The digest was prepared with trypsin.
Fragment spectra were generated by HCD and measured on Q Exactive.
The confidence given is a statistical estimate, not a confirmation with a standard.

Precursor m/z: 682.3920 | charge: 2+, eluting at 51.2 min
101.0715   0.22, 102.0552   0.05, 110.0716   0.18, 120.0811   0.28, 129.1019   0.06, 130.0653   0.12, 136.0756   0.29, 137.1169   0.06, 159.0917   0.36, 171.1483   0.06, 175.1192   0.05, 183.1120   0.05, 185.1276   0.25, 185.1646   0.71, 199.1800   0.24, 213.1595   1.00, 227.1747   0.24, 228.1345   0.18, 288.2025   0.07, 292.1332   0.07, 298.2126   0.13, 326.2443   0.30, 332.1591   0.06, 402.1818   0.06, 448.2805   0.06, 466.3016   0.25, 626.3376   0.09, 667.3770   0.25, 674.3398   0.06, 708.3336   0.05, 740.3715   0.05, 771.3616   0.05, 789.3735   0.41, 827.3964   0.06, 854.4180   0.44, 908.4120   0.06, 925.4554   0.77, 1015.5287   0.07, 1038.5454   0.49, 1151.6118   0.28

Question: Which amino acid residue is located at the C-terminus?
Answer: Arginine, i.e. R.

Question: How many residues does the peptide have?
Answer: The peptide has 12 residues.

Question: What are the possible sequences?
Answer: LVILANNC(cam)PALR(+10)
Match confidence: 0.99

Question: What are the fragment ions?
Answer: 185.1276 = y1, 298.2126 = y2, 466.3016 = y4, 626.3376 = y5, 740.3715 = y6, 854.4180 = y7, 925.4554 = y8, 1038.5454 = y9, 1151.6118 = y10, 213.1595 = b2, 326.2443 = b3, 185.1646 = a2, 199.1800 = IL-28 internal, 227.1747 = IL internal